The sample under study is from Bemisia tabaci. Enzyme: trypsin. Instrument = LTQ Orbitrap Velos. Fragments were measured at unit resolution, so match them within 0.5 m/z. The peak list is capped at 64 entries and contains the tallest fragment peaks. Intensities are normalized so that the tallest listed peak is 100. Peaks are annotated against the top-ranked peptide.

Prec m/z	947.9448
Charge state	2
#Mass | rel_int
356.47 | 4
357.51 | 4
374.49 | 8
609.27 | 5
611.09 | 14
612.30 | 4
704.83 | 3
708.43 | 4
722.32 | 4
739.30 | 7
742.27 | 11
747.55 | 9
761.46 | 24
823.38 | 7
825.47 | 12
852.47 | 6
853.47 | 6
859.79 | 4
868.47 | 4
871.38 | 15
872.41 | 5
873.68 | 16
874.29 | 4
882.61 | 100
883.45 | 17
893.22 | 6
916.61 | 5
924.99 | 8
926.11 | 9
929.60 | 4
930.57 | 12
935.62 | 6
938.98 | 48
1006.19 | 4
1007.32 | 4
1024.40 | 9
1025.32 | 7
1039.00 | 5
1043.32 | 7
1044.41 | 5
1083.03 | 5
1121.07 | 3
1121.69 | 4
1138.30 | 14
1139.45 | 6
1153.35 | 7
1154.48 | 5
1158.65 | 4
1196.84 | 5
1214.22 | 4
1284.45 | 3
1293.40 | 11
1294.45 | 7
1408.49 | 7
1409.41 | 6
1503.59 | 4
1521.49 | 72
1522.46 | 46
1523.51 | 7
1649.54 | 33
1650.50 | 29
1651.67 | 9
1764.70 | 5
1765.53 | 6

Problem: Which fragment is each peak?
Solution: y(6) = 739.30 | y(7) +L = 852.47 | y(9) +AT = 1024.40 | y(10) +E = 1153.35 | y(11) +M = 1284.45 | b(5) = 611.09 | b(6) +M = 742.27 | b(7) +E = 871.38 | b(9) +AT = 1043.32 | b(11) +LH = 1293.40 | b(12) +D = 1408.49 | b(13) +I = 1521.49 | b(13) 2+ = 761.46 | b(14) +Q = 1649.54 | b(14) 2+ = 825.47 | b(15) 2+ +N = 882.61 | y(6)-NH3 = 722.32 | b(10)-H2O = 1138.30 | b(13)-H2O = 1503.59 | precursor-H2O 2+ = 938.98 | b(7) M+1 = 872.41 | b(9) M+1 = 1044.41 | y(10) M+1 = 1154.48 | b(11) M+1 = 1294.45 | b(12) M+1 = 1409.41 | b(13) M+1 = 1522.46 | b(14) M+1 = 1650.50

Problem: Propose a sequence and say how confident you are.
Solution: (pyro)-QLQEEMEATLHDIQNI (0.99)

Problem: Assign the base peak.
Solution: That peak, m/z 882.61, is b(15) 2+: the first 15 residues (QLQEEMEATLHDIQN), charge 2+.

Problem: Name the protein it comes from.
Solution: Tropomyosin (BEMITA_LOCUS3840, A0A9P0C3N4), residues 376 to 391 (other genes whose proteins hold it: 1).